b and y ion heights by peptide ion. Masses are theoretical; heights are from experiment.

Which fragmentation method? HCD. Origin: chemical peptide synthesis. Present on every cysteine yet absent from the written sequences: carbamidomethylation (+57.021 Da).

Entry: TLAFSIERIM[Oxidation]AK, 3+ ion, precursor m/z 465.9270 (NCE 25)
147.113 : 1 y1
215.139 : 13 b2
218.150 : 1 y2
286.176 : 2 b3
317.689 : 1 y5(2+)
365.185 : 1 y3
382.210 : 1 y6(2+)
433.245 : 1 b4
438.752 : 1 y7(2+)
478.269 : 1 y4
482.268 : 5 y8(2+)
520.277 : 1 b5
555.802 : 17 y9(2+)
591.321 : 100 y10(2+)
634.370 : 1 y5
647.863 : 7 y11(2+)
763.413 : 1 y6
876.497 : 1 y7
963.529 : 2 y8
1110.598 : 1 y9

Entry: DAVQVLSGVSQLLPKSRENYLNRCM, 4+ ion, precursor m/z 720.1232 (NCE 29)
150.058 : 20 y1
187.071 : 28 b2
286.140 : 31 b3
310.089 : 13 y2
414.198 : 23 b4
513.267 : 18 b5
626.351 : 4 b6
641.329 : 2 y15(3+)
670.340 : 11 y16(3+)
671.803 : 2 y10(2+)
703.363 : 6 y17(3+)
713.383 : 2 b7
722.370 : 41 y18(3+)
751.381 : 70 y19(3+)
784.377 : 37 y12(2+)
789.075 : 100 y20(3+)
822.098 : 58 y21(3+)
840.919 : 14 y13(2+)
864.784 : 27 y22(3+)
897.461 : 10 y14(2+)
897.807 : 2 y23(3+)
961.490 : 6 y15(2+)
1005.006 : 24 y16(2+)
1054.541 : 3 y17(2+)
1083.051 : 6 y18(2+)
1126.567 : 15 y19(2+)
1183.109 : 8 y20(2+)

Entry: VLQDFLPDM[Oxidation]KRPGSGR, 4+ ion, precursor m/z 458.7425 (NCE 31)
175.119 : 4 y1
213.160 : 10 b2
302.164 : 3 y8(3+)
315.178 : 1 y6(2+)
319.172 : 1 y3
340.507 : 1 y9(3+)
341.218 : 3 b3
372.857 : 19 y10(3+)
376.194 : 2 y4
379.225 : 3 y7(2+)
410.552 : 3 y11(3+)
452.743 : 15 y8(2+)
456.245 : 4 b4
459.575 : 2 y12(3+)
473.247 : 6 y5
497.917 : 1 y13(3+)
510.256 : 8 y9(2+)
540.603 : 2 y14(3+)
558.783 : 100 y10(2+)
603.314 : 2 b5
615.325 : 13 y11(2+)
629.348 : 1 y6
680.358 : 1 b11(2+)
688.859 : 13 y12(2+)
716.398 : 1 b6
746.372 : 15 y13(2+)
810.402 : 1 y14(2+)

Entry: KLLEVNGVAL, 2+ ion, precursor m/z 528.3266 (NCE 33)
132.102 : 90 y1
203.139 : 100 y2
242.186 : 4 b2
302.207 : 1 y3
349.216 : 6 b6(2+)
355.270 : 10 b3
359.229 : 1 y4
377.727 : 16 b7(2+)
484.313 : 13 b4
583.381 : 19 b5
697.424 : 7 b6
754.446 : 87 b7
853.514 : 55 b8
924.551 : 22 b9

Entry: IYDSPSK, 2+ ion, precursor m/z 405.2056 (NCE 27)
147.113 : 16 y1
234.145 : 6 y2
277.155 : 8 b2
331.198 : 37 y3
348.664 : 2 y6(2+)
392.182 : 1 b3
418.230 : 36 y4
533.257 : 76 y5
696.320 : 100 y6

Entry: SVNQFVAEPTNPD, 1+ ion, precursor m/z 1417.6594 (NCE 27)
231.098 : 17 y2
345.140 : 10 y3
429.209 : 7 b4
543.241 : 100 y5
576.278 : 18 b5
672.284 : 26 y6
675.346 : 14 b6
743.321 : 6 y7
746.383 : 12 b7
875.426 : 27 b8
989.457 : 6 y9
1187.569 : 9 b11

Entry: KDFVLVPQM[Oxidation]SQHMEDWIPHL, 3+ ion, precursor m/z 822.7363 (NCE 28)
132.102 : 9 y1
244.129 : 18 b2
269.161 : 23 y2
366.214 : 100 y3
391.198 : 8 b3
455.227 : 2 y7(2+)
479.298 : 4 y4
490.266 : 12 b4
603.350 : 18 b5
665.377 : 5 y5
702.419 : 37 b6
770.340 : 2 y12(2+)
779.381 : 9 b13(2+)
843.903 : 3 b14(2+)
882.895 : 42 y14(2+)
901.416 : 6 b15(2+)
909.446 : 3 y7
932.429 : 9 y15(2+)
988.971 : 8 y16(2+)
994.456 : 9 b16(2+)
1038.506 : 3 y17(2+)
1050.998 : 14 b17(2+)

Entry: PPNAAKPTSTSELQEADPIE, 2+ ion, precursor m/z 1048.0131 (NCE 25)
358.197 : 38 y3
451.230 : 2 b5
473.224 : 7 y4
544.261 : 1 y5
579.325 : 13 b6
673.304 : 2 y6
711.865 : 1 b14(2+)
776.386 : 7 b15(2+)
801.362 : 4 y7
811.905 : 11 b16(2+)
869.418 : 100 b17(2+)
914.447 : 1 y8
917.945 : 4 b18(2+)
965.505 : 4 b10
974.487 : 28 b19(2+)
999.487 : 1 y19(2+)
1181.580 : 2 b12
1294.664 : 5 b13
1318.601 : 1 y12
1422.722 : 3 b14
1516.701 : 2 y14
1622.802 : 3 b16
1737.829 : 10 b17

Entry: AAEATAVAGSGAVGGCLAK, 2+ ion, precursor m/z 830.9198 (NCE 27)
143.081 : 5 b2
147.113 : 4 y1
218.150 : 5 y2
272.124 : 12 b3
331.234 : 2 y3
343.161 : 10 b4
444.209 : 12 b5
491.265 : 3 y4
515.246 : 25 b6
524.266 : 1 y12(2+)
548.286 : 6 y5
573.800 : 1 y13(2+)
605.308 : 28 y6
614.314 : 26 b7
659.843 : 1 y15(2+)
685.352 : 15 b8
695.361 : 1 y16(2+)
704.376 : 11 y7
742.373 : 5 b9
775.413 : 7 y8
829.405 : 4 b10
832.435 : 26 y9
886.427 : 1 b11
919.467 : 20 y10
957.464 : 5 b12
976.488 : 95 y11
1047.525 : 100 y12
1056.532 : 2 b13
1146.594 : 44 y13
1217.631 : 22 y14
1318.678 : 14 y15
1389.715 : 3 y16

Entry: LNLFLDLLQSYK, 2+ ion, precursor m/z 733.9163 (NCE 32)
147.113 : 7 y1
228.134 : 100 b2
310.176 : 5 y2
341.218 : 33 b3
397.208 : 14 y3
488.287 : 6 b4
490.277 : 5 y8(2+)
525.267 : 12 y4
638.351 : 18 y5
751.435 : 21 y6
866.462 : 59 y7
979.546 : 54 y8
1126.614 : 34 y9
1239.698 : 16 y10

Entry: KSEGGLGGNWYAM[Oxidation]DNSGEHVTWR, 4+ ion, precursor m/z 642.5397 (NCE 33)
173.092 : 4 b3(2+)
175.119 : 57 y1
216.134 : 4 b2
345.177 : 4 b3
349.690 : 13 y5(2+)
361.198 : 22 y2
402.198 : 4 b4
414.212 : 6 y6(2+)
442.722 : 9 y7(2+)
459.220 : 11 b5
462.246 : 81 y3
486.238 : 14 y8(2+)
493.738 : 15 b10(2+)
527.897 : 6 y13(3+)
543.260 : 34 y9(2+)
561.314 : 47 y4
572.304 : 21 b6
575.270 : 4 b11(2+)
600.773 : 43 y10(2+)
629.325 : 11 b7
674.291 : 60 y11(2+)
686.347 : 18 b8
698.373 : 43 y5
709.810 : 100 y12(2+)
791.341 : 39 y13(2+)
800.390 : 96 b9
827.416 : 16 y6
884.437 : 39 y7
971.469 : 27 y8
986.469 : 44 b10
1085.512 : 13 y9
1149.532 : 7 b11
1200.539 : 21 y10

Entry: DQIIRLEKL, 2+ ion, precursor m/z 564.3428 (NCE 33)
132.102 : 6 y1
244.093 : 100 b2
260.197 : 22 y2
313.685 : 2 b5(2+)
357.177 : 15 b3
386.258 : 1 y6(2+)
389.239 : 3 y3
442.800 : 5 y7(2+)
470.261 : 1 b4
502.324 : 2 y4
506.829 : 6 y8(2+)
626.362 : 12 b5
658.425 : 22 y5
739.446 : 7 b6
771.509 : 57 y6
868.489 : 41 b7
884.593 : 56 y7
996.584 : 10 b8